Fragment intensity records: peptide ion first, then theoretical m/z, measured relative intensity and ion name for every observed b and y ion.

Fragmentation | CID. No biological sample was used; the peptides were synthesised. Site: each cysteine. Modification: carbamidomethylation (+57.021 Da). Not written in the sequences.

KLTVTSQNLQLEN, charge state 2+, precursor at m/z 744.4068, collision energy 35
1355.753 <5%> <b12>
1246.627 <5%> <y11>
1226.710 <48%> <b11>
1145.580 <5%> <y10>
1113.626 <65%> <b10>
1046.511 <22%> <y9>
985.568 <48%> <b9>
945.464 <15%> <y8>
872.484 <12%> <b8>
858.432 <5%> <y7>
758.441 <13%> <b7>
730.373 <6%> <y6>
678.380 <100%> <b12++>
630.382 <8%> <b6>
616.330 <6%> <y5>
613.859 <20%> <b11++>
557.317 <9%> <b10++>
543.350 <15%> <b5>
503.246 <16%> <y4>
493.287 <3%> <b9++>
442.302 <19%> <b4>
436.745 <1%> <b8++>
375.187 <15%> <y3>
343.234 <4%> <b3>
262.103 <6%> <y2>
242.186 <4%> <b2>

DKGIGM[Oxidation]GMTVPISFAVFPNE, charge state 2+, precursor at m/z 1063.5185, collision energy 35
1882.908 <1%> <y18>
1825.886 <1%> <y17>
1767.881 <44%> <b17>
1712.802 <3%> <y16>
1655.781 <1%> <y15>
1620.812 <31%> <b16>
1521.744 <7%> <b15>
1508.745 <2%> <y14>
1451.724 <7%> <y13>
1450.707 <6%> <b14>
1320.683 <2%> <y12>
1303.638 <3%> <b13>
1219.636 <5%> <y11>
1216.606 <11%> <b12>
1120.567 <71%> <y10>
1103.522 <4%> <b11>
1023.515 <3%> <y9>
1006.470 <100%> <b10>
1006.005 <3%> <y19++>
989.992 <12%> <b19++>
932.970 <3%> <b18++>
910.430 <6%> <y8>
907.401 <8%> <b9>
884.444 <4%> <b17++>
823.398 <3%> <y7>
810.910 <2%> <b16++>
806.354 <5%> <b8>
761.376 <3%> <b15++>
676.330 <3%> <y6>
675.313 <1%> <b7>
652.323 <1%> <b13++>
618.292 <2%> <b6>
605.293 <3%> <y5>
552.265 <2%> <b11++>
506.225 <35%> <y4>
471.256 <1%> <b5>
414.235 <1%> <b4>
359.156 <33%> <y3>
301.151 <1%> <b3>

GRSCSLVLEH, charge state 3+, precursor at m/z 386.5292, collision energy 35
944.451 <1%> <y8>
873.461 <1%> <b8>
760.377 <2%> <b7>
697.388 <1%> <y6>
661.309 <18%> <b6>
610.356 <6%> <y5>
550.779 <5%> <y9++>
548.225 <8%> <b5>
501.755 <21%> <b9++>
497.272 <94%> <y4>
472.729 <3%> <y8++>
461.193 <5%> <b4>
437.234 <15%> <b8++>
429.213 <3%> <y7++>
398.203 <62%> <y3>
380.692 <76%> <b7++>
349.198 <4%> <y6++>
331.158 <100%> <b6++>
305.682 <12%> <y5++>
301.162 <2%> <b3>
285.119 <10%> <y2>
274.616 <9%> <b5++>
249.140 <21%> <y4++>
231.100 <3%> <b4++>
214.130 <2%> <b2>
199.605 <4%> <y3++>
156.077 <49%> <y1>
151.085 <1%> <b3++>
143.063 <1%> <y2++>

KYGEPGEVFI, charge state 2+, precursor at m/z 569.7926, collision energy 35
1010.483 <5%> <y9>
1007.483 <42%> <b9>
860.415 <76%> <b8>
847.420 <3%> <y8>
790.398 <2%> <y7>
761.346 <23%> <b7>
661.356 <69%> <y6>
632.304 <1%> <b6>
575.282 <1%> <b5>
507.281 <1%> <y4>
504.245 <100%> <b9++>
478.230 <83%> <b4>
430.711 <6%> <b8++>
381.177 <4%> <b7++>
378.239 <9%> <y3>
349.187 <1%> <b3>
316.656 <1%> <b6++>
292.166 <2%> <b2>
288.145 <1%> <b5++>
279.170 <40%> <y2>

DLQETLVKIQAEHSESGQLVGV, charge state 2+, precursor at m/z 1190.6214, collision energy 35
1993.983 <2%> <b18>
1895.023 <1%> <y18>
1865.924 <4%> <b17>
1808.902 <5%> <b16>
1793.976 <3%> <y17>
1721.870 <14%> <b15>
1680.891 <8%> <y16>
1592.828 <6%> <b14>
1581.823 <25%> <y15>
1505.796 <20%> <b13>
1453.728 <16%> <y14>
1368.737 <8%> <b12>
1340.644 <8%> <y13>
1239.694 <5%> <b11>
1212.585 <10%> <y12>
1168.657 <13%> <b10>
1141.548 <10%> <y11>
1133.108 <16%> <y21++>
1132.082 <18%> <b21++>
1103.571 <100%> <b20++>
1076.566 <3%> <y20++>
1054.037 <54%> <b19++>
1040.599 <33%> <b9>
1012.537 <25%> <y19++>
1012.506 <25%> <y10>
997.495 <43%> <b18++>
948.015 <2%> <y18++>
933.466 <7%> <b17++>
927.515 <4%> <b8>
904.955 <4%> <b16++>
897.491 <1%> <y17++>
875.447 <6%> <y9>
861.439 <6%> <b15++>
840.949 <1%> <y16++>
799.420 <28%> <b7>
796.918 <2%> <b14++>
791.415 <1%> <y15++>
788.415 <2%> <y8>
753.402 <3%> <b13++>
727.368 <1%> <y14++>
700.351 <12%> <b6>
659.372 <1%> <y7>
620.351 <1%> <b11++>
587.267 <5%> <b5>
572.340 <2%> <y6>
571.278 <2%> <y11++>
515.319 <1%> <y5>
486.219 <3%> <b4>
387.260 <1%> <y4>
357.177 <1%> <b3>

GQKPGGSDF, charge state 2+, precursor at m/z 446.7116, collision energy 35
727.337 <32%> <b8>
707.336 <99%> <y7>
612.310 <7%> <b7>
579.241 <100%> <y6>
525.278 <3%> <b6>
482.188 <1%> <y5>
468.257 <2%> <b5>
425.167 <5%> <y4>
418.201 <5%> <y8++>
411.235 <4%> <b4>
368.145 <3%> <y3>
364.172 <11%> <b8++>
354.172 <1%> <y7++>
314.182 <16%> <b3>
306.659 <1%> <b7++>
281.113 <6%> <y2>
263.143 <1%> <b6++>
186.087 <39%> <b2>
166.086 <19%> <y1>

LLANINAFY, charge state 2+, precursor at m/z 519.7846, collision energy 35
925.478 <2%> <y8>
857.488 <100%> <b8>
812.394 <11%> <y7>
741.357 <3%> <y6>
710.420 <24%> <b7>
639.382 <19%> <b6>
627.314 <8%> <y5>
525.340 <4%> <b5>
514.230 <1%> <y4>
412.255 <19%> <b4>
400.187 <17%> <y3>
329.150 <41%> <y2>
298.213 <2%> <b3>
227.175 <10%> <b2>
182.081 <71%> <y1>

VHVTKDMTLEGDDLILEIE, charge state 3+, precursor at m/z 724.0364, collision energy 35
1667.831 <1%> <b15>
1554.747 <1%> <b14>
1490.729 <1%> <y13>
1441.663 <1%> <b13>
1359.689 <1%> <y12>
1326.636 <1%> <b12>
1258.641 <1%> <y11>
1211.609 <1%> <b11>
1154.587 <1%> <b10>
1145.557 <1%> <y10>
1025.545 <1%> <b9>
1016.515 <2%> <y9>
967.487 <1%> <y17++>
959.493 <1%> <y8>
917.953 <1%> <y16++>
912.461 <1%> <b8>
844.466 <1%> <y7>
834.419 <100%> <b15++>
811.413 <1%> <b7>
777.877 <15%> <b14++>
729.439 <1%> <y6>
680.373 <4%> <b6>
663.822 <4%> <b12++>
616.355 <3%> <y5>
606.308 <1%> <b11++>
565.346 <2%> <b5>
513.276 <4%> <b9++>
503.271 <13%> <y4>
456.734 <1%> <b8++>
437.251 <1%> <b4>
406.210 <1%> <b7++>
390.187 <7%> <y3>
336.203 <1%> <b3>
283.176 <1%> <b5++>
261.145 <19%> <y2>
237.135 <1%> <b2>
219.129 <1%> <b4++>

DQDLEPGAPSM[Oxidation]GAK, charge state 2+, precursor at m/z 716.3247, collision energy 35
1285.536 <1%> <b13>
1188.557 <2%> <y12>
1157.478 <1%> <b11>
1073.530 <1%> <y11>
1010.443 <1%> <b10>
960.445 <13%> <y10>
923.411 <1%> <b9>
831.403 <100%> <y9>
826.358 <17%> <b8>
755.321 <1%> <b7>
734.350 <1%> <y8>
698.299 <2%> <b6>
677.329 <1%> <y7>
658.811 <1%> <y13++>
606.292 <22%> <y6>
601.246 <53%> <b5>
594.782 <1%> <y12++>
537.268 <1%> <y11++>
509.239 <1%> <y5>
480.726 <1%> <y10++>
472.204 <8%> <b4>
422.207 <1%> <y4>
416.205 <1%> <y9++>
359.120 <8%> <b3>
339.168 <1%> <y7++>
275.171 <1%> <y3>
244.093 <2%> <b2>

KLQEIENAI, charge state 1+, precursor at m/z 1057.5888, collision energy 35
929.494 <2%> <y8>
926.494 <100%> <b8>
855.457 <24%> <b7>
816.410 <3%> <y7>
741.414 <32%> <b6>
688.351 <1%> <y6>
612.372 <22%> <b5>
559.309 <1%> <y5>
499.287 <6%> <b4>
446.225 <1%> <y4>
370.245 <2%> <b3>
317.182 <1%> <y3>

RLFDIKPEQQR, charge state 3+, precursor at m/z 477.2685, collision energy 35
1160.606 <1%> <y9>
1013.537 <1%> <y8>
999.562 <1%> <b8>
898.510 <1%> <y7>
870.520 <1%> <b7>
785.426 <1%> <y6>
773.467 <14%> <b6>
657.331 <97%> <y5>
645.372 <32%> <b5>
637.349 <1%> <y10++>
628.343 <1%> <b10++>
580.807 <1%> <y9++>
564.314 <1%> <b9++>
560.279 <7%> <y4>
532.288 <100%> <b4>
500.285 <1%> <b8++>
435.763 <2%> <b7++>
431.236 <8%> <y3>
417.261 <1%> <b3>
387.237 <1%> <b6++>
323.190 <1%> <b5++>
303.178 <1%> <y2>
280.643 <1%> <y4++>
270.192 <1%> <b2>
216.122 <1%> <y3++>
209.134 <1%> <b3++>
175.119 <1%> <y1>
152.092 <1%> <y2++>

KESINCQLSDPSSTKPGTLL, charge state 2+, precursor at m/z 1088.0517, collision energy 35
1930.917 <1%> <b18>
1917.959 <1%> <y18>
1830.927 <1%> <y17>
1829.870 <1%> <b17>
1772.848 <1%> <b16>
1717.843 <3%> <y16>
1675.796 <18%> <b15>
1603.800 <3%> <y15>
1547.701 <4%> <b14>
1446.653 <3%> <b13>
1443.769 <1%> <y14>
1359.621 <4%> <b12>
1315.710 <5%> <y13>
1272.589 <1%> <b11>
1202.626 <11%> <y12>
1175.536 <100%> <b10>
1115.594 <5%> <y11>
1060.509 <6%> <b9>
1022.504 <9%> <b19++>
1000.567 <99%> <y10>
973.477 <10%> <b8>
965.962 <3%> <b18++>
959.483 <1%> <y18++>
915.439 <1%> <b17++>
903.515 <1%> <y9>
886.928 <1%> <b16++>
860.393 <4%> <b7>
859.425 <1%> <y16++>
838.401 <1%> <b15++>
816.483 <4%> <y8>
802.403 <1%> <y15++>
774.354 <1%> <b14++>
732.334 <2%> <b6>
729.451 <2%> <y7>
722.388 <1%> <y14++>
680.314 <1%> <b12++>
658.359 <1%> <y13++>
636.798 <1%> <b11++>
628.403 <5%> <y6>
588.272 <1%> <b10++>
572.304 <1%> <b5>
558.301 <1%> <y11++>
500.308 <18%> <y5>
458.261 <1%> <b4>
403.255 <1%> <y4>
346.234 <1%> <y3>
345.177 <1%> <b3>

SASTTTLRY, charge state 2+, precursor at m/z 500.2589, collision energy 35
912.479 <1%> <y8>
841.441 <100%> <y7>
818.437 <100%> <b8>
754.409 <34%> <y6>
662.336 <7%> <b7>
653.362 <54%> <y5>
552.314 <65%> <y4>
549.251 <9%> <b6>
456.743 <2%> <y8++>
451.266 <36%> <y3>
448.204 <15%> <b5>
421.224 <44%> <y7++>
409.722 <53%> <b8++>
377.708 <2%> <y6++>
347.156 <7%> <b4>
338.182 <29%> <y2>
327.184 <1%> <y5++>
246.108 <13%> <b3>
182.081 <39%> <y1>
159.076 <20%> <b2>

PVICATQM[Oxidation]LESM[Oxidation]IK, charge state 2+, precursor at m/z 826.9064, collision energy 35
1555.753 <2%> <y13>
1506.700 <40%> <b13>
1456.684 <28%> <y12>
1393.616 <18%> <b12>
1343.600 <100%> <y11>
1246.581 <11%> <b11>
1183.570 <78%> <y10>
1159.549 <69%> <b10>
1112.533 <77%> <y9>
1030.506 <27%> <b9>
1011.485 <36%> <y8>
917.422 <18%> <b8>
883.426 <45%> <y7>
778.380 <6%> <y13++>
770.387 <30%> <b7>
736.391 <40%> <y6>
728.846 <84%> <y12++>
672.304 <23%> <y11++>
642.328 <19%> <b6>
623.307 <41%> <y5>
592.289 <3%> <y10++>
541.280 <31%> <b5>
506.246 <2%> <y8++>
494.264 <80%> <y4>
470.243 <22%> <b4>
442.217 <8%> <y7++>
407.232 <12%> <y3>
310.213 <25%> <b3>
260.197 <8%> <y2>